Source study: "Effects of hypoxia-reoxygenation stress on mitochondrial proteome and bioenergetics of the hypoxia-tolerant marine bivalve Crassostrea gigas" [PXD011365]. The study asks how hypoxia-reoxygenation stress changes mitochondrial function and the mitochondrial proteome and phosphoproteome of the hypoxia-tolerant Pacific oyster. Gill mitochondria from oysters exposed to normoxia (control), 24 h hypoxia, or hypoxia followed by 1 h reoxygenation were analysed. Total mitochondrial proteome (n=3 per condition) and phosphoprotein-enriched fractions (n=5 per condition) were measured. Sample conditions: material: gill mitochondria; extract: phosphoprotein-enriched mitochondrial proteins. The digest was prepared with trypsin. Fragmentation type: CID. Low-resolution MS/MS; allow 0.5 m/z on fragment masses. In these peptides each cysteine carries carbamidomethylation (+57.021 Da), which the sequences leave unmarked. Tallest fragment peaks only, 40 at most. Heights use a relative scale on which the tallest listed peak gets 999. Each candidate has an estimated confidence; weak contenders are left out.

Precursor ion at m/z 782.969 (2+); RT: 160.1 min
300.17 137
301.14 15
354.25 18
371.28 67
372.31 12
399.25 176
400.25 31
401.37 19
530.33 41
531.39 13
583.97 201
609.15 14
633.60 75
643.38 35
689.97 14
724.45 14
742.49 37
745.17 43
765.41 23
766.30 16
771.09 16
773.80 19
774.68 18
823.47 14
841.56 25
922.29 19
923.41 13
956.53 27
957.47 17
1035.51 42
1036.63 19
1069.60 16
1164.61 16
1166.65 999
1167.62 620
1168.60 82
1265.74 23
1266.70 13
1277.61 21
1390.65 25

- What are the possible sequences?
  GELVPLDVVLELLR
Match confidence: 99%

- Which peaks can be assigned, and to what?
  * 300.17 = b3
* 371.28 = a4
* 399.25 = b4
* 400.25 = b4 M+1
* 530.33 = y4
* 531.39 = y4 M+1
* 583.97 = y10(2+)
* 633.60 = y11(2+)
* 643.38 = y5
* 742.49 = y6
* 841.56 = y7
* 956.53 = y8
* 957.47 = y8 M+1
* 1035.51 = b10
* 1036.63 = b10 M+1
* 1164.61 = b11
* 1166.65 = y10
* 1167.62 = y10 M+1
* 1265.74 = y11
* 1266.70 = y11 M+1
* 1277.61 = b12
* 1390.65 = b13